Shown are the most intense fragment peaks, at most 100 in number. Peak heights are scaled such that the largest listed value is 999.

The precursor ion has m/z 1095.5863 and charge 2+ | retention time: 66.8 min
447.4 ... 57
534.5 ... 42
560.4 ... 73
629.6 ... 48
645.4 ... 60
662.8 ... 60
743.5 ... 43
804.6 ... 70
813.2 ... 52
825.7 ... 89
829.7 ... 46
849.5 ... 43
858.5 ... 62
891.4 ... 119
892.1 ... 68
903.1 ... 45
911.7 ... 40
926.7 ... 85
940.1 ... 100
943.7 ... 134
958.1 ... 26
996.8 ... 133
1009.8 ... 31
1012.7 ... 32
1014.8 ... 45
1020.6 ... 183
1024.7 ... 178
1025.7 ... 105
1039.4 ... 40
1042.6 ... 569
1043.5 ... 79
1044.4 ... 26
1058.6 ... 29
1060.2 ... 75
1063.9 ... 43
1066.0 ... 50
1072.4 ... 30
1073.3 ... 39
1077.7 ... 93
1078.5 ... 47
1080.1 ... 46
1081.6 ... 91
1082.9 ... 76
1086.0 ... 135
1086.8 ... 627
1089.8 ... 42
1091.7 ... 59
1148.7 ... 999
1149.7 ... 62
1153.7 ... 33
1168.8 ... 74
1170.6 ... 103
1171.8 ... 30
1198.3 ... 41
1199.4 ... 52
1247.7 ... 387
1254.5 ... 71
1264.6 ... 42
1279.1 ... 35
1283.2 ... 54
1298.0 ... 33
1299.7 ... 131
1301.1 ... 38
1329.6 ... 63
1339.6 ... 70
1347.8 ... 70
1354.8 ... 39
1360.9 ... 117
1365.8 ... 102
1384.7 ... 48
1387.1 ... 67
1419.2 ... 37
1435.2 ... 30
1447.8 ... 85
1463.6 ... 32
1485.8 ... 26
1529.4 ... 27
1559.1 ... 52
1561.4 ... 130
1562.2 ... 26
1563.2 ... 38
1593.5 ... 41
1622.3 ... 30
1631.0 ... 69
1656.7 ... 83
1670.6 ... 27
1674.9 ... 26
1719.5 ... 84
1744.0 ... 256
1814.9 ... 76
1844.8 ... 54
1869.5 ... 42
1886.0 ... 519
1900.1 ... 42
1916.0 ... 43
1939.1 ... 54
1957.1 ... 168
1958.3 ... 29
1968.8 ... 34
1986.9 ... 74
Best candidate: VVLGFLNSLVGAESDELAAASK
Reliability: 0.99
PTMs: none; Calculated mass: 2189.1580 Da; Matched intensity: 63%; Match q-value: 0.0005; Order taken from the database: D15-E16, S21-K22
Assignments:
447.4 y5
560.4 y6
629.6 b6
743.5 b7
804.6 y8
891.4 y9
911.7 y18(2+)
926.7 b9-17
940.1 y19(2+)
943.7 b9
996.8 y20(2+)
1014.8 a10
1020.6 y10
1024.7 b10-18
1042.6 b10
1043.5 b10 13C
1081.6 b11-18
1086.8 prec-18(2+)
1091.7 y11
1148.7 y12
1149.7 y12 13C
1153.7 b12-17
1170.6 b12
1171.8 b12 13C
1247.7 y13
1299.7 b13
1360.9 y14
1447.8 y15
1631.0 b16
1674.9 y17
1744.0 b17
1814.9 b18
1886.0 b19
1939.1 b20-18
1957.1 b20
1958.3 b20 13C

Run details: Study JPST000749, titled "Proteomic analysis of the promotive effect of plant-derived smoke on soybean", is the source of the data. Sample details: organism: Glycine max (soybean). Protease used: trypsin. Instrument of acquisition: LTQ Orbitrap. Low-resolution MS/MS; allow 0.5 m/z on fragment masses.